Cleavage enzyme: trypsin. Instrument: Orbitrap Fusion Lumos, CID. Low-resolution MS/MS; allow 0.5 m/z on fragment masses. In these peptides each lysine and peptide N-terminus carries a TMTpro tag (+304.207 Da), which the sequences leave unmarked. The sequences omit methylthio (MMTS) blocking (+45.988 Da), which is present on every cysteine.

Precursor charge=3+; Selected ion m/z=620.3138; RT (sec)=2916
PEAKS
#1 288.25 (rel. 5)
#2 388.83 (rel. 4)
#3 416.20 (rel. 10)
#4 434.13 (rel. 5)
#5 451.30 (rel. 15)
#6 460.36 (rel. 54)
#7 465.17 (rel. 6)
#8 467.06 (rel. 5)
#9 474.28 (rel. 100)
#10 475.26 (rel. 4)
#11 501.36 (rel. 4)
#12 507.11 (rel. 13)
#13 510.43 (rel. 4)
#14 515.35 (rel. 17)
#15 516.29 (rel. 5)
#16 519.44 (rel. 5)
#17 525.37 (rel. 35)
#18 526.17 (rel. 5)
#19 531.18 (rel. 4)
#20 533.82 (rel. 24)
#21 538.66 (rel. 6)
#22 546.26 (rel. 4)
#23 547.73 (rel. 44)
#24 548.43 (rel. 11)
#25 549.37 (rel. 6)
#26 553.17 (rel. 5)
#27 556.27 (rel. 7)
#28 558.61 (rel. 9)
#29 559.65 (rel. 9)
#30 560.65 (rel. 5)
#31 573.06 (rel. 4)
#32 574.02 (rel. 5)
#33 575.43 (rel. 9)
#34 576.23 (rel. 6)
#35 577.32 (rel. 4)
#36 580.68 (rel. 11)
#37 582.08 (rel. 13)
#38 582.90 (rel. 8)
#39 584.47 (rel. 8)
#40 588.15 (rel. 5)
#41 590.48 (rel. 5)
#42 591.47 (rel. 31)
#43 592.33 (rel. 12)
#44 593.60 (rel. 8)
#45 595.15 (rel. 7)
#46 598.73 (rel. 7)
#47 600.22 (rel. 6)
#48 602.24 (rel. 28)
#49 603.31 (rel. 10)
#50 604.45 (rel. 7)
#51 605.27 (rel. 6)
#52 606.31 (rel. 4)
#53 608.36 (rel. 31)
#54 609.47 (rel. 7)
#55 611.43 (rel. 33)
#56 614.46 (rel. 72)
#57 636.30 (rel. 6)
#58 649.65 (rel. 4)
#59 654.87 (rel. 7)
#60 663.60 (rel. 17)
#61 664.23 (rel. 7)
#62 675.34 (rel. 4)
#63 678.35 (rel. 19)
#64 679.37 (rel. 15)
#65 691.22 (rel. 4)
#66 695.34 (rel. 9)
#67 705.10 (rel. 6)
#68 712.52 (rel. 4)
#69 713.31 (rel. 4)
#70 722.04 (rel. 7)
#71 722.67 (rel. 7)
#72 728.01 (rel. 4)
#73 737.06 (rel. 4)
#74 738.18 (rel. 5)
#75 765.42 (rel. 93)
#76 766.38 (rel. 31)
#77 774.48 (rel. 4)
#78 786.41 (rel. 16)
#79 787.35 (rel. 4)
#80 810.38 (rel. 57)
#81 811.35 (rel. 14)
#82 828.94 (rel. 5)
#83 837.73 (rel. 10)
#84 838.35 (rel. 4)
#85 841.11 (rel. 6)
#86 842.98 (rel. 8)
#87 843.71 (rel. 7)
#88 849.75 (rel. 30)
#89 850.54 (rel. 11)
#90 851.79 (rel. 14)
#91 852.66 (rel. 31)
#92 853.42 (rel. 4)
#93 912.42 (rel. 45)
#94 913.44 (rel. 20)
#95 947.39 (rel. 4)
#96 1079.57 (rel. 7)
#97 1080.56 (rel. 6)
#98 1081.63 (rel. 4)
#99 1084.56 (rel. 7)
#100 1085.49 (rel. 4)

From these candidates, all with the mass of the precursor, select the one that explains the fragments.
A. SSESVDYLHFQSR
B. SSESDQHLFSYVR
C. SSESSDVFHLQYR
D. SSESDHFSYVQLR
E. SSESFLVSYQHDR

D, namely SSESDHFSYVQLR. Count the b and y ions that match: 7 for A, 9 for B, 5 for C, 19 for D and 5 for E.

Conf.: 99%
Peak labels: 288.25 y2, 416.20 y3, 451.30 a2, 474.28 b6++, 515.35 y4, 525.37 y8++, 547.73 b7++, 591.47 b8++, 608.36 b3, 609.47 b3 isotope, 614.46 parent-H2O+++, 678.35 y5, 695.34 b4, 765.42 y6, 766.38 y6 isotope, 786.41 b11++, 810.38 b5, 811.35 b5 isotope, 912.42 y7, 913.44 y7 isotope, 947.39 b6